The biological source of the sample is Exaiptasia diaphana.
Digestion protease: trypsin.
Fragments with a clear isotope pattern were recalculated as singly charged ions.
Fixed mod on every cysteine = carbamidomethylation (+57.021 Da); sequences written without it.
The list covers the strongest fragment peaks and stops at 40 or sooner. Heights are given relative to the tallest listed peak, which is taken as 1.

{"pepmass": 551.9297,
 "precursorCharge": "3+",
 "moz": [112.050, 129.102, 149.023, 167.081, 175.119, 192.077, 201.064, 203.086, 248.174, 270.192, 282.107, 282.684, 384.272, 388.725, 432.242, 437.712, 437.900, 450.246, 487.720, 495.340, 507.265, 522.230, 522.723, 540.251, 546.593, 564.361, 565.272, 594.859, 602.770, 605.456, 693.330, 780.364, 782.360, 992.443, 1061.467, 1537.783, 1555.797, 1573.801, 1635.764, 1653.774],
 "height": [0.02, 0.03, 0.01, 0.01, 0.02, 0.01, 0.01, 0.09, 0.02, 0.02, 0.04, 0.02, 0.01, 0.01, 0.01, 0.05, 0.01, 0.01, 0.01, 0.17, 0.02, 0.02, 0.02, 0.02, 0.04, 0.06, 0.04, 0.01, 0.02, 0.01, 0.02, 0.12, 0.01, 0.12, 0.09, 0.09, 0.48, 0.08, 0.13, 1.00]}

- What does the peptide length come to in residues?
  13 residues.

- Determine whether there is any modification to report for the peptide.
  Yes, record phosphorylation on S5.

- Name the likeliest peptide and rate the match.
  RLPKS(ph)PDSQDFQR (prob. 99%)

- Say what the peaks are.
  175.119  y1
248.174  b4++
270.192  b2
282.684  b5-H3PO4++
388.725  b7-H3PO4++
432.242  b8-H3PO4++
437.712  b7++
450.246  y3
487.720  y8-H2O++
495.340  b4
564.361  b5-H3PO4
565.272  y4
602.770  b10++
693.330  y5
780.364  y6
992.443  y8
1061.467  y9-H3PO4
1653.774  p

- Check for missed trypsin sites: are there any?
  The enzyme failed to cut after R1 and K4, giving a count of 2.